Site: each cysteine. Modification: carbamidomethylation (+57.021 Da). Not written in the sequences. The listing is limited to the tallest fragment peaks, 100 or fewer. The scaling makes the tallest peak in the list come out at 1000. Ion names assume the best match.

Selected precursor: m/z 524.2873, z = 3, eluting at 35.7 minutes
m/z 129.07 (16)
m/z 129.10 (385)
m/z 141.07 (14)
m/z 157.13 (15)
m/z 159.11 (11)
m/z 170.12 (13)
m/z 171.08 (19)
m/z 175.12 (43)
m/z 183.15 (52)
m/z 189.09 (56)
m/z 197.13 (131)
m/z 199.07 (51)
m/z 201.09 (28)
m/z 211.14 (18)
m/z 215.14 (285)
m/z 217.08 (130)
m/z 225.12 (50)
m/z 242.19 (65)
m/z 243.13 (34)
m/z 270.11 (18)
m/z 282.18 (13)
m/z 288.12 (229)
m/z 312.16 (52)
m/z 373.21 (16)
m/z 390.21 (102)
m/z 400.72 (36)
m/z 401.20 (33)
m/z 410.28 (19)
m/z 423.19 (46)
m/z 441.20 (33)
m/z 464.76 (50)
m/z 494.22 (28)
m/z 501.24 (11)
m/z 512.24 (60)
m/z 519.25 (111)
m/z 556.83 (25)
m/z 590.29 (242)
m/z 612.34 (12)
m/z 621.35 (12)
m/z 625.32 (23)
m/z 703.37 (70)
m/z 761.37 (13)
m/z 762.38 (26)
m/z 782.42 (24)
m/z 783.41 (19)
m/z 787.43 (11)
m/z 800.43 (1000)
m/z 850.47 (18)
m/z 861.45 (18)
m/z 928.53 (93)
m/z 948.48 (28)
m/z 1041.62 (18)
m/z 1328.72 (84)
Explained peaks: {"175.12": "y1", "183.15": "int PI-CO", "189.09": "int SE-CO", "199.07": "int SE-H2O", "201.09": "int EA", "211.14": "int PI", "215.14": "a2", "217.08": "int SE", "225.12": "b2-H2O", "242.19": "int LK", "243.13": "b2", "270.11": "int SEA-H2O", "282.18": "int PIA", "288.12": "int SEA", "312.16": "b3-H2O", "390.21": "y3", "400.72": "y7 2+", "401.20": "int LSEA", "410.28": "int ALKP", "441.20": "b4-H2O", "464.76": "y8 2+", "501.24": "y4-H2O", "512.24": "b5-H2O", "519.25": "y4", "556.83": "y10 2+", "590.29": "y5", "612.34": "y11-H2O 2+", "621.35": "y11 2+", "625.32": "b6-H2O", "703.37": "y6", "782.42": "y7-H2O", "783.41": "y7-NH3", "800.43": "y7", "850.47": "b8-H2O", "928.53": "y8", "1328.72": "y12"}
Potential peptides:
1. ELSEALKPIAESQR	near certain, 99%
Modified residues: none
Elemental formula: C67H115N19O24
Monoisotopic mass: 1569.8362 Da
Error: +2.4 ppm
Organism: Sordaria macrospora

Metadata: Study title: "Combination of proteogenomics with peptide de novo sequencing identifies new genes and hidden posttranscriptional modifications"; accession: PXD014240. organism=Sordaria macrospora. The proteins had been digested by trypsin.